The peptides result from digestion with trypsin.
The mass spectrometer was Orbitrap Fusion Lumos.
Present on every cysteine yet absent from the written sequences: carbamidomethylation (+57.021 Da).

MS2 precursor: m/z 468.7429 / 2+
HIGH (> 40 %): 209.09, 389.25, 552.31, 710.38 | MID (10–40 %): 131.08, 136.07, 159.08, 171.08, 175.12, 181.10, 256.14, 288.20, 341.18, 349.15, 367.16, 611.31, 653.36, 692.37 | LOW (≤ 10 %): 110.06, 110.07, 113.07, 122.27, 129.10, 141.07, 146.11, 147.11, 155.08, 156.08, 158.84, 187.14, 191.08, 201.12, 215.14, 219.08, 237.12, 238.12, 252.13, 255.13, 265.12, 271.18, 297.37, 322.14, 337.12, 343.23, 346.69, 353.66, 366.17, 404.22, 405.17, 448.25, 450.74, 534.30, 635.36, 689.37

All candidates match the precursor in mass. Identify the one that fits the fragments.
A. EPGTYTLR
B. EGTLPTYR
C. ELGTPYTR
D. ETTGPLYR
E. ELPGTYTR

EPGTYTLR (A). Ion types: b and y; matched: 7 for A, 2 for B, 2 for C, 2 for D and 2 for E.

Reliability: almost certain
Peaks accounted for:
internal GT-CO 131.08
imm Y 136.07
internal GT-H2O 141.07
internal PG 155.08
internal GT 159.08
y1 175.12
internal TL-CO 187.14
b2-H2O 209.09
internal TL 215.14
internal TY-CO 237.12
internal TY 265.12
y2-NH3 271.18
y2 288.20
internal GTY 322.14
y6-H2O 2+ 346.69
internal TYT 366.17
b4-H2O 367.16
y3 389.25
y7 2+ 404.22
y4-H2O 534.30
y4 552.31
y5 653.36
y6-H2O 692.37
y6 710.38